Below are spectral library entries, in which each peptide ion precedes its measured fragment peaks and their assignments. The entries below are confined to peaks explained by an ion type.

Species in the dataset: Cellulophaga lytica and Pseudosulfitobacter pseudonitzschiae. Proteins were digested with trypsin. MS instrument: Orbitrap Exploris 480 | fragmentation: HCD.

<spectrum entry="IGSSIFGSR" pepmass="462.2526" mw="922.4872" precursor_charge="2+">
<mass_to_charge>120.081 143.118 145.061 147.076 157.061 171.113 173.128 175.072 175.118 201.125 240.135 258.145 262.152 290.167 302.146 319.173 327.167 345.176 368.194 396.703 449.216 453.250 466.241 579.325 666.356 735.377 753.389 792.401 810.411</mass_to_charge>
<abundance>3 5 1 1 1 18 1 2 4 1 1 5 1 1 1 11 6 3 3 5 4 4 46 17 20 2 38 12 100</abundance>
<annotation>"F immonium" "a2" "internal-GS" "internal-SS-CO" "internal-SS-H2O" "b2" "internal-SI-CO" "internal-SS" "y1" "internal-SI" "b3-H2O" "b3" "y2" "y5++" "y3-NH3" "y3" "b4-H2O" "b4" "y7-H2O++" "y8-H2O++" "y4-NH3" "p-H2O++" "y4" "y5" "y6" "y7-H2O" "y7" "y8-H2O" "y8"</annotation>
</spectrum>
Confidence in the match: 99%

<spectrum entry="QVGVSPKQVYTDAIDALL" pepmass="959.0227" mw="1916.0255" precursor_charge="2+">
<mass_to_charge>136.076 185.129 200.139 228.134 245.186 285.158 288.117 300.158 366.219 367.198 380.148 384.226 451.185 453.248 454.233 471.256 642.835 651.838 678.352 687.356 743.893 792.401 801.415 827.924 836.928 906.515 923.533 950.489 1069.566 1075.548 1086.576 1187.652 1356.697 1373.699</mass_to_charge>
<abundance>28 12 28 48 12 21 11 23 11 19 11 12 13 15 14 29 25 39 43 100 20 49 67 14 25 14 25 12 11 13 15 14 16 23</abundance>
<annotation>"Y immonium" "internal-AI" "a2" "b2" "y2" "b3" "internal-TDA" "internal-DAI" "b4-H2O" "b4-NH3" "internal-YTD" "b4" "internal-YTDA" "b5-H2O" "b5-NH3" "b5" "b12-H2O++" "b12++" "b13-H2O++" "b13++" "b14++" "b15-H2O++" "b15++" "b16-H2O++" "b16++" "b9-NH3" "b9" "p-NH3++" "b10-NH3" "y10-H2O" "b10" "b11" "b13-NH3" "b13"</annotation>
</spectrum>
Confidence in the match: 99%

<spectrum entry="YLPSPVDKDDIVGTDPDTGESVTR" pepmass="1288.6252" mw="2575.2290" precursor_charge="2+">
<mass_to_charge>136.075 157.096 175.119 185.092 249.160 276.167 277.155 312.156 381.214 440.251 461.239 462.267 496.241 624.336 648.332 657.361 670.304 749.379 772.387 900.485 902.934 961.458 1015.510 1050.002 1058.513 1076.486 1130.535 1141.541 1142.042 1150.547 1151.049 1177.535 1207.088 1207.590 1234.555 1243.621 1279.620 1280.116 1333.624 1342.689 1446.711 1561.737 1615.790 1676.775 1804.849</mass_to_charge>
<abundance>3 2 4 5 9 2 7 4 5 4 2 7 11 6 3 2 2 26 3 2 4 92 5 3 20 7 6 7 11 64 100 4 4 6 22 6 8 16 11 6 5 4 12 3 2</abundance>
<annotation>"Y immonium" "internal-VG" "y1" "internal-PS" "a2" "y2" "b2" "internal-PVD" "internal-PSPV" "internal-PVDK" "b4" "y4" "internal-PSPVD" "internal-PSPVDK" "y6" "b6" "internal-PVDKDD" "y7" "b7" "b8" "y17++" "y9" "b9" "y20-NH3++" "y20++" "y10" "b10" "y22-H2O++" "b22-H2O++" "y22++" "b22++" "y11" "y23++" "y23++ M+1" "y12" "b11" "p-H2O++" "p-NH3++" "y13" "b12" "y14" "y15" "b15" "y16" "y17"</annotation>
</spectrum>
Confidence in the match: 99%

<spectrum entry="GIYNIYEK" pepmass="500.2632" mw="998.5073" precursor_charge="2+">
<mass_to_charge>129.102 130.086 136.076 143.118 147.113 171.113 200.139 228.135 250.119 258.145 265.121 276.156 278.115 293.114 391.198 406.199 415.208 431.193 439.219 520.239 552.303 649.320 666.348 812.389 829.410</mass_to_charge>
<abundance>10 5 47 100 12 12 3 7 1 6 1 9 23 4 16 2 2 1 27 2 15 5 23 3 56</abundance>
<annotation>"y1-H2O" "y1-NH3" "Y immonium" "a2" "y1" "b2" "internal-NI-CO" "internal-NI" "internal-YN-CO" "y2-H2O" "internal-YE-CO" "y2" "internal-YN" "internal-YE" "internal-IYN" "y6-H2O++" "y6++" "b4-NH3" "y3" "internal-NIYE" "y4" "y5-NH3" "y5" "y6-NH3" "y6"</annotation>
</spectrum>
Confidence in the match: 99%